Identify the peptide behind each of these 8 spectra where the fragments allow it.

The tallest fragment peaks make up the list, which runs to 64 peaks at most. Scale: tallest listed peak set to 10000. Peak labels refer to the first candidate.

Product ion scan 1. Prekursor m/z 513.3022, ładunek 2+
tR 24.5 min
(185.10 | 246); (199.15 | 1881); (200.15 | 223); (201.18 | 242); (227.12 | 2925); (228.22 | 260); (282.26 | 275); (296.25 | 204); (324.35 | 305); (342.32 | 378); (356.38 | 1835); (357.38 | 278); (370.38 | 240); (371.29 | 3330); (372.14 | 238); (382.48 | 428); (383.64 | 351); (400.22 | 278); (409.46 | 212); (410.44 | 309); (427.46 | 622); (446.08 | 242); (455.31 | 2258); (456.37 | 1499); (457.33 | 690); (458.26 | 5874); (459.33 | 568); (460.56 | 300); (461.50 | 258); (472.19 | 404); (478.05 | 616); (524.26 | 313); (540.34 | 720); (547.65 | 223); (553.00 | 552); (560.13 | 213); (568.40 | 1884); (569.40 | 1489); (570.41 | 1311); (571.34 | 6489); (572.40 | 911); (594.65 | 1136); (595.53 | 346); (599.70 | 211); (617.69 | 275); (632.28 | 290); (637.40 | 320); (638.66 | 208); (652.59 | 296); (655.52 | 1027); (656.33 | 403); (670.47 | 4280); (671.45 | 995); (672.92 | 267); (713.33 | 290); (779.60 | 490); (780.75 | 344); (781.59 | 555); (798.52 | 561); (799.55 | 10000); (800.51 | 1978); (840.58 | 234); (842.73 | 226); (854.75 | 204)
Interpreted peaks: 185.10 (y1) | 199.15 (a2) | 227.12 (b2) | 296.25 (y2-H2O) | 356.38 (b3) | 357.38 (b3 isotope) | 371.29 (y3) | 372.14 (y3 isotope) | 455.31 (b4) | 458.26 (y4) | 459.33 (y4 isotope) | 568.40 (b5) | 571.34 (y5) | 572.40 (y5 isotope) | 637.40 (b6-H2O) | 655.52 (b6) | 656.33 (b6 isotope) | 670.47 (y6) | 671.45 (y6 isotope) | 799.55 (y7) | 800.51 (y7 isotope)
Sequence: LLEVLSGER(+10) (50%); or LLEVISGER(+10) (50%)

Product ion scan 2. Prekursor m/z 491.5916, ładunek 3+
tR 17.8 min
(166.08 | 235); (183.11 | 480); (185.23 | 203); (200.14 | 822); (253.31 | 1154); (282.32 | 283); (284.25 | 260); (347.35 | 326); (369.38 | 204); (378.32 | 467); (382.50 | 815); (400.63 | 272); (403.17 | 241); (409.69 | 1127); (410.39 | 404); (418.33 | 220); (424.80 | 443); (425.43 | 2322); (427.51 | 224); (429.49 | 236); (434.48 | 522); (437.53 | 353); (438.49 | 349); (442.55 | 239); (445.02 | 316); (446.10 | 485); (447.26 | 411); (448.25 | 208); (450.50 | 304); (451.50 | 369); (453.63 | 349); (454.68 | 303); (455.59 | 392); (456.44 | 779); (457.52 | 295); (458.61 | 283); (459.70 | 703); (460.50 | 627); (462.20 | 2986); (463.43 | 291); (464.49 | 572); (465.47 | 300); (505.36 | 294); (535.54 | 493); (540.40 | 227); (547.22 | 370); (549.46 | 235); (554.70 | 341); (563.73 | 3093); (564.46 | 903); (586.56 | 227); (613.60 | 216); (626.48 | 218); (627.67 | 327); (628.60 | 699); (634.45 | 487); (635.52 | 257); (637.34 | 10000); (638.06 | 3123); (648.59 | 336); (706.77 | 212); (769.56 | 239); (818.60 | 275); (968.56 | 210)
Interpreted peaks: 185.23 (y1) | 200.14 (b2) | 253.31 (y4^2) | 282.32 (y2) | 409.69 (y7^2) | 425.43 (y11^3) | 462.20 (y12-H2O^3) | 505.36 (y4) | 563.73 (y10^2) | 634.45 (y5) | 635.52 (y5 isotope) | 637.34 (y11^2) | 968.56 (b9)
Sequence: AQFGDK(+8)PSEGR(+10)PR(+10) (99%)
Monoisotopic mass: 1471.7526 Da
Precursor error: +0.2 ppm

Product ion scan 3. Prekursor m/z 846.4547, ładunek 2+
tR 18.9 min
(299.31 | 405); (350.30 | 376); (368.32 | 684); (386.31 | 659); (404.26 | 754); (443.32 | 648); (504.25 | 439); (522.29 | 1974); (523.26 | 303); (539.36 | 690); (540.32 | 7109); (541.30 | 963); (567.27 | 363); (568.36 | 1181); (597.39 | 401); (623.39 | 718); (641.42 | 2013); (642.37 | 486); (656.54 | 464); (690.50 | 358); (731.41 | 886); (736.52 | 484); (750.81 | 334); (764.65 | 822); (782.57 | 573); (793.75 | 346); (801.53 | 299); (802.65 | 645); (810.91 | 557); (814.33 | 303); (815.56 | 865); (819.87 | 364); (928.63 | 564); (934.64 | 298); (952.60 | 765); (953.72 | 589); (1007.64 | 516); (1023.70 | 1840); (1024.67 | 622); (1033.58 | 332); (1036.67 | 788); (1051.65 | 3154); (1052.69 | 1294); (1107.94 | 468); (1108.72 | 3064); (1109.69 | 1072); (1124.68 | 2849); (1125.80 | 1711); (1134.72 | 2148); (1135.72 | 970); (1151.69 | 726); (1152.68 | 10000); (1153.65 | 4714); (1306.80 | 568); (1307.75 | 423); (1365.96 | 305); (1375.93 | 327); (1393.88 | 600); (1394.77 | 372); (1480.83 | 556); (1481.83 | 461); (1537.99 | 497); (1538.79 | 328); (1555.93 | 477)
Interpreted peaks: 299.31 (y3) | 368.32 (y4-H2O) | 386.31 (y4) | 443.32 (y5) | 522.29 (y6-H2O) | 540.32 (y6) | 541.30 (y6 isotope) | 568.36 (b5) | 623.39 (y7-H2O) | 641.42 (y7) | 642.37 (y7 isotope) | 736.52 (a7) | 764.65 (b7) | 928.63 (y10) | 934.64 (b9-H2O) | 952.60 (b9) | 953.72 (b9 isotope) | 1023.70 (a10) | 1033.58 (b10-H2O) | 1051.65 (b10) | 1052.69 (b10 isotope) | 1124.68 (y12) | 1125.80 (y12 isotope) | 1134.72 (b11-H2O) | 1135.72 (b11-H2O isotope) | 1152.68 (b11) | 1153.65 (b11 isotope) | 1306.80 (b13) | 1307.75 (b13 isotope) | 1375.93 (b14-H2O) | 1393.88 (b14) | 1394.77 (b14 isotope) | 1480.83 (b15) | 1481.83 (b15 isotope) | 1537.99 (b16) | 1538.79 (b16 isotope)
Sequence: SSQVR(+10)PVSTVTPGSSGK(+8) (99%)
Monoisotopic mass: 1690.8969 Da
Precursor error: -1.2 ppm

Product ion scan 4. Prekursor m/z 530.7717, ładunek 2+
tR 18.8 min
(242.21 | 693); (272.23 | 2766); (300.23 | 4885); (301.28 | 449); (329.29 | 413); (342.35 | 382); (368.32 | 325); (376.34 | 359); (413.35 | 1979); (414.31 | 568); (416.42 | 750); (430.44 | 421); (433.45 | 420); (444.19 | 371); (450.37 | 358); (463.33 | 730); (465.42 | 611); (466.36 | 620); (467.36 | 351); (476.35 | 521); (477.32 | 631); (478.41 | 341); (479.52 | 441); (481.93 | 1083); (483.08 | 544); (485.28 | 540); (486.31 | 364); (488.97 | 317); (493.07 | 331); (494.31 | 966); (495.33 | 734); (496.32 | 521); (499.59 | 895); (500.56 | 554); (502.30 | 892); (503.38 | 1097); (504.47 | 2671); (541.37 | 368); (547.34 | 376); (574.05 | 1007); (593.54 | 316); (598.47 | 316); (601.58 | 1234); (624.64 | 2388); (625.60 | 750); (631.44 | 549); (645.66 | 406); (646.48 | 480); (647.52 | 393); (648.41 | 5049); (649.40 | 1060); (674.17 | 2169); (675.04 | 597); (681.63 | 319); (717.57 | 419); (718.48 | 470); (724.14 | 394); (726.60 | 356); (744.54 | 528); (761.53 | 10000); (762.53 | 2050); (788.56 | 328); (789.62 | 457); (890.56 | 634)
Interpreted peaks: 272.23 (a2) | 300.23 (b2) | 376.34 (y3) | 413.35 (b3) | 414.31 (b3 isotope) | 463.33 (y4) | 502.30 (y5-H2O) | 503.38 (y5-NH3) | 541.37 (b4) | 598.47 (b5) | 648.41 (y6) | 649.40 (y6 isotope) | 761.53 (y7) | 762.53 (y7 isotope) | 890.56 (y8)
Sequence: (cam)-LELQGSNSR (80%); or LE(cam)LQGSNSR (5%)

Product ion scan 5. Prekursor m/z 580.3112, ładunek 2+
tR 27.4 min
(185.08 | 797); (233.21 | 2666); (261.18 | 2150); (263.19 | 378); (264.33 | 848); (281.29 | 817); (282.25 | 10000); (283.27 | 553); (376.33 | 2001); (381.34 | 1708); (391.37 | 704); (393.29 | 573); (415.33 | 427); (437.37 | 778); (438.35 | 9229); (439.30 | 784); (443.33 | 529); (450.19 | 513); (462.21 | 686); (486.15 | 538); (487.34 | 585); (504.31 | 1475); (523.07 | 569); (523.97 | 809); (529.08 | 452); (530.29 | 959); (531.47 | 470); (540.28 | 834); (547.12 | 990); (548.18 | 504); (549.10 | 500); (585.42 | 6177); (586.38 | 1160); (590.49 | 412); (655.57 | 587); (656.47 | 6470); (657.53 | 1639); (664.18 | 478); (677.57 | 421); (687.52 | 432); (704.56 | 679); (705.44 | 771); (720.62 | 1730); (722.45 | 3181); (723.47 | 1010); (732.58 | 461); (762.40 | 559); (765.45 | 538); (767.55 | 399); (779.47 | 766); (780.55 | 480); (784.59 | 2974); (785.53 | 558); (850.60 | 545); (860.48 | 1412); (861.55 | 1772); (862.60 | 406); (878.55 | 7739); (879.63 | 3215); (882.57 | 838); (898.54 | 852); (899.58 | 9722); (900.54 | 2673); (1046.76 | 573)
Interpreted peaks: 185.08 (y1) | 233.21 (a2) | 261.18 (b2) | 264.33 (y2-H2O) | 282.25 (y2) | 376.33 (b3) | 381.34 (y3) | 438.35 (y4) | 439.30 (y4 isotope) | 487.34 (b4-NH3) | 504.31 (b4) | 523.97 (y9^2) | 585.42 (y5) | 586.38 (y5 isotope) | 656.47 (y6) | 657.53 (y6 isotope) | 704.56 (b6-H2O) | 705.44 (b6-NH3) | 722.45 (b6) | 723.47 (b6 isotope) | 762.40 (b7-NH3) | 767.55 (y7-NH3) | 779.47 (b7) | 780.55 (b7 isotope) | 784.59 (y7) | 785.53 (y7 isotope) | 850.60 (a8) | 860.48 (b8-H2O) | 861.55 (b8-NH3) | 862.60 (b8-NH3 isotope) | 878.55 (b8) | 879.63 (b8 isotope) | 882.57 (y8-NH3) | 899.58 (y8) | 900.54 (y8 isotope) | 1046.76 (y9)
Sequence: LFDQAFGVPR(+10) (99%)
Monoisotopic mass: 1158.6061 Da
Precursor error: +1.5 ppm

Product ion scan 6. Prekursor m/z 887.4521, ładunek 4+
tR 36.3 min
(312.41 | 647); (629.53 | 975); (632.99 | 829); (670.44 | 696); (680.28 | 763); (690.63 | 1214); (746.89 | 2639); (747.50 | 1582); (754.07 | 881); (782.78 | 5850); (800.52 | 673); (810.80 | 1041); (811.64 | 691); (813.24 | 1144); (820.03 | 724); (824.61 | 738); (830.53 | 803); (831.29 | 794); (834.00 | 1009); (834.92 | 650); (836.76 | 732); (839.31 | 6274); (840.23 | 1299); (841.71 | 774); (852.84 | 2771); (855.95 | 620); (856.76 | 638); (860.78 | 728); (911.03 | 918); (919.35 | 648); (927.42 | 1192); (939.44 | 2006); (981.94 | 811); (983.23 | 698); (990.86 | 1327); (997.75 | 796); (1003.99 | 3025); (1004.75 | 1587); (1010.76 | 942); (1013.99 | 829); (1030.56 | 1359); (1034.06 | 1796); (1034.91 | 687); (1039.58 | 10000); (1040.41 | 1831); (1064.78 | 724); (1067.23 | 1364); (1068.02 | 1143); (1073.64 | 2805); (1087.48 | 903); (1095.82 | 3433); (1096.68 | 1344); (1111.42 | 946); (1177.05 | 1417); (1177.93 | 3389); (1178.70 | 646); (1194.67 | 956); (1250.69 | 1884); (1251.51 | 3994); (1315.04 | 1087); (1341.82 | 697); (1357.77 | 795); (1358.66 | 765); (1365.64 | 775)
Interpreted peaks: 629.53 (y4) | 632.99 (y10^2) | 690.63 (y11^2) | 746.89 (y12^2) | 782.78 (y13^2) | 839.31 (y14^2) | 919.35 (b8) | 927.42 (y7) | 939.44 (y16^2) | 1003.99 (y17^2) | 1064.78 (y8) | 1095.82 (y19^2) | 1194.67 (b10) | 1250.69 (y21^2) | 1315.04 (y22^2) | 1357.77 (b11) | 1358.66 (b11 isotope)
Sequence: DTLTEEETQFYIAETVLAIDSIHQLGFIH(cam)R (35%); or DTLTEEETQFYIAETVLAIDSIH(cam)QLGFIHR (30%)

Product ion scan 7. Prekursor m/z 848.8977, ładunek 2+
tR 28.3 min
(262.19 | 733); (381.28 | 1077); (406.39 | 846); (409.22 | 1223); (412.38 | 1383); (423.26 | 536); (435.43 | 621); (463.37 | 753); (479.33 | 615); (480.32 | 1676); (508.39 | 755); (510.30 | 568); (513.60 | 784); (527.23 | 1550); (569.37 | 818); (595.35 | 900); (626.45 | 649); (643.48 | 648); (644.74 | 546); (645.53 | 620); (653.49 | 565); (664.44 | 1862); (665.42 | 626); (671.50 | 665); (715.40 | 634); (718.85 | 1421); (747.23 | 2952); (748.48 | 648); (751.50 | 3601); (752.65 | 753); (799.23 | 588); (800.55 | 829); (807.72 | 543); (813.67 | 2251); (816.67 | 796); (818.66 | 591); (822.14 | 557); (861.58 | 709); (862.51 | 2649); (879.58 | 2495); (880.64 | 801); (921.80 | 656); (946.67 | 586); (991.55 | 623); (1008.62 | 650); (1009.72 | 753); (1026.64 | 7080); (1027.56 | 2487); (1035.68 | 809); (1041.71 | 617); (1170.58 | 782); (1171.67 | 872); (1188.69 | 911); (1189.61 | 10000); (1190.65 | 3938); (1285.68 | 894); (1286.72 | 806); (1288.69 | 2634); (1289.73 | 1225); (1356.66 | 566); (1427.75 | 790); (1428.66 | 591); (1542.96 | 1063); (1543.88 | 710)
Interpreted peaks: 262.19 (b3) | 381.28 (a4) | 409.22 (b4) | 412.38 (y4) | 480.32 (a5) | 508.39 (b5) | 510.30 (y5-NH3) | 527.23 (y5) | 595.35 (y10^2) | 643.48 (a6) | 653.49 (b6-H2O) | 664.44 (y6) | 665.42 (y6 isotope) | 671.50 (b6) | 747.23 (y13^2) | 751.50 (y7) | 752.65 (y7 isotope) | 800.55 (b7-H2O) | 861.58 (y8-H2O) | 862.51 (y8-NH3) | 879.58 (y8) | 880.64 (y8 isotope) | 946.67 (b8) | 1008.62 (y9-H2O) | 1026.64 (y9) | 1027.56 (y9 isotope) | 1170.58 (b10) | 1171.67 (y10-H2O) | 1189.61 (y10) | 1190.65 (y10 isotope) | 1285.68 (b11) | 1286.72 (b11 isotope) | 1288.69 (y11) | 1289.73 (y11 isotope) | 1356.66 (b12) | 1427.75 (b13) | 1428.66 (b13 isotope) | 1542.96 (b14) | 1543.88 (b14 isotope)
Sequence: GFGFVYFQSHDAADK(+8) (99%)
Monoisotopic mass: 1695.7773 Da
Precursor error: +2.1 ppm

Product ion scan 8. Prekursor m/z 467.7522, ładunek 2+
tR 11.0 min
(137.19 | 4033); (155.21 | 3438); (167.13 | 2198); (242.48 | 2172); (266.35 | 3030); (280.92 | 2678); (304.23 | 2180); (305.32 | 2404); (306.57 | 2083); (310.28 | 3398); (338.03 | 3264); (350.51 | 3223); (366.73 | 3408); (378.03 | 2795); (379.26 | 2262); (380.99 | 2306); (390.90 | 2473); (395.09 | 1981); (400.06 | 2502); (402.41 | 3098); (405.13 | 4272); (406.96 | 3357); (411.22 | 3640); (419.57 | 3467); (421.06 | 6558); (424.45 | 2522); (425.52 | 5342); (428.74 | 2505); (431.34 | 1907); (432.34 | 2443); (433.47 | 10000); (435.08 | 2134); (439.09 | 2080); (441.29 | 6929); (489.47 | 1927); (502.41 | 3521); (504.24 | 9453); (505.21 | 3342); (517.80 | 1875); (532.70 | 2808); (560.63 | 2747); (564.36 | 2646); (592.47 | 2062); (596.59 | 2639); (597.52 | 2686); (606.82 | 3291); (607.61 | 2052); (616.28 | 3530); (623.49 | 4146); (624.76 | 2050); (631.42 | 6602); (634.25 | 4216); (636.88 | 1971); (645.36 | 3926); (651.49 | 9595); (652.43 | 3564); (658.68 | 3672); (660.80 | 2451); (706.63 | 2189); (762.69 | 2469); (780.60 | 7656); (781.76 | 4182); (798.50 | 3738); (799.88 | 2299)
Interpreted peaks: 137.19 (y1-H2O) | 155.21 (y1) | 304.23 (b2) | 431.34 (y3) | 433.47 (b3) | 502.41 (y4) | 504.24 (b4) | 505.21 (b4 isotope) | 631.42 (y5) | 651.49 (b5) | 652.43 (b5 isotope) | 780.60 (b6) | 781.76 (b6 isotope)
Sequence: R(+10)HEAFEK(+8) (98%)
Monoisotopic mass: 933.4787 Da
Precursor error: +11.9 ppm

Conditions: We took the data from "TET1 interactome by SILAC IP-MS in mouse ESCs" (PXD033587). The specimen is from Mus musculus. Recorded for this sample: material: embryonic stem cells; silac mix: empty vector IP (light) vs Tet1 FLAG IP (heavy). Digestion enzyme: trypsin. Instrument and fragmentation method: LTQ Orbitrap Velos, CID. Expect fragment mass errors of up to 0.5 m/z.